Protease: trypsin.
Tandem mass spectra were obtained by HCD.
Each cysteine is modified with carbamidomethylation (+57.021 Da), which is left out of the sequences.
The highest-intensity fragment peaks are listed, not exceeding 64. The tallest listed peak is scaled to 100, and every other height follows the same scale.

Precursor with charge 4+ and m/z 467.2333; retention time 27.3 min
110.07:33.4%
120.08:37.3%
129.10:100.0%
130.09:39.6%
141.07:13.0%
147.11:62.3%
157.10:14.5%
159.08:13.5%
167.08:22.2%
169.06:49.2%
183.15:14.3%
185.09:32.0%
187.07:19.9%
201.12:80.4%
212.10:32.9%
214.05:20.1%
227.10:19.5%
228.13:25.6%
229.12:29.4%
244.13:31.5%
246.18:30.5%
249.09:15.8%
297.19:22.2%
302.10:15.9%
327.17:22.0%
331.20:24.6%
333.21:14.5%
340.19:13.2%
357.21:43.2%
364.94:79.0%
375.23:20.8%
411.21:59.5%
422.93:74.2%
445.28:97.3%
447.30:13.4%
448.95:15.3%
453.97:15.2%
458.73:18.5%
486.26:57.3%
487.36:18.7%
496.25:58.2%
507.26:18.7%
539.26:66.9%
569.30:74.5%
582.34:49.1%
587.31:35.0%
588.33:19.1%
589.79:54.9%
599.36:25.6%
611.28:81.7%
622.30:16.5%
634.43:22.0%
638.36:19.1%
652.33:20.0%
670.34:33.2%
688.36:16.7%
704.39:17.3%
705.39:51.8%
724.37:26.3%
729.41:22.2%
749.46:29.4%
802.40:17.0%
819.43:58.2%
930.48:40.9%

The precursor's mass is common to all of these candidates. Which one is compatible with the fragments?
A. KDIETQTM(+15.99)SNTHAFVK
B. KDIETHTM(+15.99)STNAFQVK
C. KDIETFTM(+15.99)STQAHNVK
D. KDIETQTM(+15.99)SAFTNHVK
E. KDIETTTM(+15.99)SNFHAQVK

Selected: E, KDIETTTM(+15.99)SNFHAQVK. How many b and y ions match? 7 for A, 7 for B, 6 for C, 6 for D and 13 for E.

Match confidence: very strong
What each peak is:
y1-H2O 129.10
y4 445.28
b5-H2O 569.30
y9++ 539.26
y1 147.11
b4 486.26
y10++ 589.79
y5 582.34
b3 357.21
y8 930.48
y1-NH3 130.09
imm. F 120.08
b5 587.31
imm. H 110.07
b6-H2O 670.34
b2 244.13
y2 246.18
y6 729.41
b2-NH3 227.10
y9-CH4SO++ 507.26
b6 688.36
b3-NH3 340.19